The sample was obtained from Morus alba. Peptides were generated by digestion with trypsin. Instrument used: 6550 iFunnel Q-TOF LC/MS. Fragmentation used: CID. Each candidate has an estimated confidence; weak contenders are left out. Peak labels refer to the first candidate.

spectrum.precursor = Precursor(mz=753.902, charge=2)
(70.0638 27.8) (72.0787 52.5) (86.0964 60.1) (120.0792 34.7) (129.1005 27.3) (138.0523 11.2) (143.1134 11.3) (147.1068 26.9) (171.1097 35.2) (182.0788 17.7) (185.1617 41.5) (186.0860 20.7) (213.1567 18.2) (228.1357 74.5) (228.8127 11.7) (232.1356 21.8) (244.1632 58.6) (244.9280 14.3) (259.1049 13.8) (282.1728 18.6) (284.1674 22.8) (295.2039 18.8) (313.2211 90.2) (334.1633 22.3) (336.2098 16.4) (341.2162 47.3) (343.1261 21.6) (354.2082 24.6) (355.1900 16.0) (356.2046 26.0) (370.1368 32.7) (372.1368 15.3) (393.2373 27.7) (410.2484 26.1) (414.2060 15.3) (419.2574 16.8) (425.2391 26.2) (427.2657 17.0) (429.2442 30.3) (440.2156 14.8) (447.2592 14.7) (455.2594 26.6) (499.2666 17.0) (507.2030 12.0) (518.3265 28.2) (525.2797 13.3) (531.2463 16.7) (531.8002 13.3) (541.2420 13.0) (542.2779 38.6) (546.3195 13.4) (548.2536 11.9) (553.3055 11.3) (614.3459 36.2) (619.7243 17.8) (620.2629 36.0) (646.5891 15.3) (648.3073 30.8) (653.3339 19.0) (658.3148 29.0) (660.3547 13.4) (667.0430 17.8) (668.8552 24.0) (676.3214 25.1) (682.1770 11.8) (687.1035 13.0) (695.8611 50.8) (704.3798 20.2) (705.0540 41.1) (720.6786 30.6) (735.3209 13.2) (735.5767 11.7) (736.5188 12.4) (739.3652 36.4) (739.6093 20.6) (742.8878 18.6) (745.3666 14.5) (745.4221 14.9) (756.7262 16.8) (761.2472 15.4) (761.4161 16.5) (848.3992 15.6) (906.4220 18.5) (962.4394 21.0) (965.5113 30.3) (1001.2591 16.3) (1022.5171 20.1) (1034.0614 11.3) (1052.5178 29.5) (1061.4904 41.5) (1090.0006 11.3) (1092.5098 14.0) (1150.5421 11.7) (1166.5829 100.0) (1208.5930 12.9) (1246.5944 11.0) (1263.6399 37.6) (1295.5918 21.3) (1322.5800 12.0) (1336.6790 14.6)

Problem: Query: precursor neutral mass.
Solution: 1505.789 Da, the result of (m/z minus 1.00728) times 2.

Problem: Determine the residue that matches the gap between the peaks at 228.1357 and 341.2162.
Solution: Between the peaks lies a gap of 113.0805, matching leucine or isoleucine (L/I), for which the residue mass is 113.0841.

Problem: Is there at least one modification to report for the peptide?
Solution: None.

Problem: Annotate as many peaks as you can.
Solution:
- 244.1632: y2 +PK
- 614.3459: y5 +ELQ
- 761.4161: y6 +F
- 965.5113: y8 +GF
- 1166.5829: y10 +NS
- 1336.6790: y12 +GI
- 668.8552: y12++
- 704.3798: y13++ +A
- 171.1097: b2 +VA
- 228.1357: b3 +G
- 341.2162: b4 +I
- 455.2594: b5 +N
- 1263.6399: b12
- 129.1005: y1-H2O
- 695.8611: y13-NH3++
- 1246.5944: b12-NH3
- 313.2211: a4
- 427.2657: a5
- 259.1049: NSG internal
- 70.0638: Imm-P
- 72.0787: Imm-V
- 86.0964: Imm-L/I
- 120.0792: Imm-F

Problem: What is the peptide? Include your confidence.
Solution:
- VAGINSGFFELQPK - confident, 99%

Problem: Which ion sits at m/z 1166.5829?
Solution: The m/z 1166.5829 peak is y10, meaning the last 10 residues (NSGFFELQPK), charge 1+.